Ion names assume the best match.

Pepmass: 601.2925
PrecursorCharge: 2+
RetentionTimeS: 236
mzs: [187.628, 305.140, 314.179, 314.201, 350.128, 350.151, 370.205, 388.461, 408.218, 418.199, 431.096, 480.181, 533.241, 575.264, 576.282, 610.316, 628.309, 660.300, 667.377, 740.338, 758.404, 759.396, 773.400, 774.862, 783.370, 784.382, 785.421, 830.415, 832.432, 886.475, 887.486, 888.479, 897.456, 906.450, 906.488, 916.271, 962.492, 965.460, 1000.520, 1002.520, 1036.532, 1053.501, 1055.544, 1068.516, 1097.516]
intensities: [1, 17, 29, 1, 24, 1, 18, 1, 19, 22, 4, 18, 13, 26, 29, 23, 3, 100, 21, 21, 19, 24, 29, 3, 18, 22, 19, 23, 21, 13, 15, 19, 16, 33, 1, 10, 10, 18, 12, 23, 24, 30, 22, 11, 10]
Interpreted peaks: 418.199 = y3, 660.300 = y5, 773.400 = y6, 784.382 = b7, 886.475 = y7, 1000.520 = y8
Best match: NSNILQNNER
Assignment confidence: 0.98
Also possible: nothing close
PTMs: none
Mass error: -11.9 ppm
Cleavages seen: 5 of 9
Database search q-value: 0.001
Taxon: Plasmodium berghei
Neutral mass: 1200.570 Da
Order not shown by the fragments: N1-S2, Q6-N7, N8-R10

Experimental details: Protein digestion was performed with trypsin.